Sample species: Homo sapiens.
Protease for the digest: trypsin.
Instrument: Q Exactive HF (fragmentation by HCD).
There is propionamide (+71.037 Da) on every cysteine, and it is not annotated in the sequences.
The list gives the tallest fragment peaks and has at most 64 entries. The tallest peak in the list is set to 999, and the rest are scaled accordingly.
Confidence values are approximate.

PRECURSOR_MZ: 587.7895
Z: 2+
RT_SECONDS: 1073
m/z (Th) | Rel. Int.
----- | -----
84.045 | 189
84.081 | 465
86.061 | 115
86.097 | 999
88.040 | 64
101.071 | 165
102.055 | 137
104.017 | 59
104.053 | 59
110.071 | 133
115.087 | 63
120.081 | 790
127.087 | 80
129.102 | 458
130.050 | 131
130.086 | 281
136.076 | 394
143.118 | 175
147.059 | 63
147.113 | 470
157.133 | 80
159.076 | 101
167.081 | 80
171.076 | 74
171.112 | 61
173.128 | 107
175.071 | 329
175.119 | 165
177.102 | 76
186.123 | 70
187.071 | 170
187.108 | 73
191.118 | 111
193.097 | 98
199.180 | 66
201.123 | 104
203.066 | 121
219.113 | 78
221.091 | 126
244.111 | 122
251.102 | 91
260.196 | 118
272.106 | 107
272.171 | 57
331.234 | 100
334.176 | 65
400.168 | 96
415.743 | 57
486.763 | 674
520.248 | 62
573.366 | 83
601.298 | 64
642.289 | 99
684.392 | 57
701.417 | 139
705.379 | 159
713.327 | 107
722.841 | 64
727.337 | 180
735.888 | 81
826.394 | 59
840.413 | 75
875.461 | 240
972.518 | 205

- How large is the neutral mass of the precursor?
  The value is 1173.564 Da, the product of (m/z − 1.00728) and 2.

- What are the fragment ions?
  147.113  y1 +K
260.196  y2 +L
331.234  y3 +A
573.366  y5 +LE
701.417  y6 +Q
875.461  y7 +C
972.518  y8 +P
486.763  y8^2
203.066  b2 +DS
129.102  y1-H2O
130.086  y1-NH3
684.392  y6-NH3
88.040  a1
175.071  a2
400.168  internal PCQ
642.289  internal PCQLE
713.327  internal PCQLEA
84.045  imm E-H2O
84.081  imm K-NH3
86.097  imm L/I
101.071  imm Q
102.055  imm E

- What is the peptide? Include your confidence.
  * DSPCQLEALK | 0.90

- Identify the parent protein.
  Ribonuclease inhibitor (RNH1, P13489), residues 196 to 205.

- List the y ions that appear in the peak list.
  y1, y2, y3, y5, y6, y7 and y8.

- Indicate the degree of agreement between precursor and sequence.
  The mass error is -4.7 ppm, as the calculated m/z is 587.7923.